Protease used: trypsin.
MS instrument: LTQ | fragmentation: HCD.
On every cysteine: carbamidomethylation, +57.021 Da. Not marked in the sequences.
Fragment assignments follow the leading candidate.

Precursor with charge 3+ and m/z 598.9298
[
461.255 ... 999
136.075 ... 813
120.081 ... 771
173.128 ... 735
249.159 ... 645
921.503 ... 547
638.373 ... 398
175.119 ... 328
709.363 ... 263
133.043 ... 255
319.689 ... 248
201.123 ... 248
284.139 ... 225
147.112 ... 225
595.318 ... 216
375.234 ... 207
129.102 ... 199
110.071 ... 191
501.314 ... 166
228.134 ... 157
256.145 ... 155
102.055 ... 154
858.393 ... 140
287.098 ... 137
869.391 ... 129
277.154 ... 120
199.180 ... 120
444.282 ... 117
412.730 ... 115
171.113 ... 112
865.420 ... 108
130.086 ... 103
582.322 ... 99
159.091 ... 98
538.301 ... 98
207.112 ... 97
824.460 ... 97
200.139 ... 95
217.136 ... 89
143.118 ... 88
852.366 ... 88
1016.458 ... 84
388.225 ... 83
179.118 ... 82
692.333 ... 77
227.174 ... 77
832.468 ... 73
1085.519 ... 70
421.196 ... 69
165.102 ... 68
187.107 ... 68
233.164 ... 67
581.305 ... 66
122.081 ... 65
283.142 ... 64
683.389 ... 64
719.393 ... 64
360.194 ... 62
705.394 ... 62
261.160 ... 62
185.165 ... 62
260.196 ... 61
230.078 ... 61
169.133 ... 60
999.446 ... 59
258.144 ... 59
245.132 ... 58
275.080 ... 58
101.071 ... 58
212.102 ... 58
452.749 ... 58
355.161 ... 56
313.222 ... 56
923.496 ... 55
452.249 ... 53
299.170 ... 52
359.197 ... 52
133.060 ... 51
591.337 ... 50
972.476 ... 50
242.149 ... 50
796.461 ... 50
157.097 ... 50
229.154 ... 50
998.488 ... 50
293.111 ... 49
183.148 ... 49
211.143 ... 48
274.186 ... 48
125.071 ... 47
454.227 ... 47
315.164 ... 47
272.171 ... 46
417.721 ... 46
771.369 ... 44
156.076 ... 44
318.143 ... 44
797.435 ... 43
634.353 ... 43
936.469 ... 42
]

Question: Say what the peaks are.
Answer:
175.119  y1
274.186  y2
375.234  y3
538.301  y4
595.318  y5
709.363  y6
869.391  y7
1016.458  y8
201.123  b2
258.144  b3
179.118  y3-H2O^2
692.333  y6-NH3
852.366  y7-NH3
355.161  b4-H2O
173.128  a2
287.098  int(GDN)
102.055  Imm-E
120.081  Imm-F
133.043  Imm-C(cam)
136.075  Imm-Y

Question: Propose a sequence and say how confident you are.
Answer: SLGDNYEFCNGYTVR
ID confidence: confident, 99%
Could also be: none in contention

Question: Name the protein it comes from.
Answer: Myrosinase 2 (TGG2, Q9C5C2), residues 480 to 494; number of other genes with the same peptide: 4.

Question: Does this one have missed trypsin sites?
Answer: Missed sites: 0.

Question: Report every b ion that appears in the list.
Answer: b2 and b3.

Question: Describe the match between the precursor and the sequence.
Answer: The calculated m/z comes out at 598.9299, for an error of -0.2 ppm.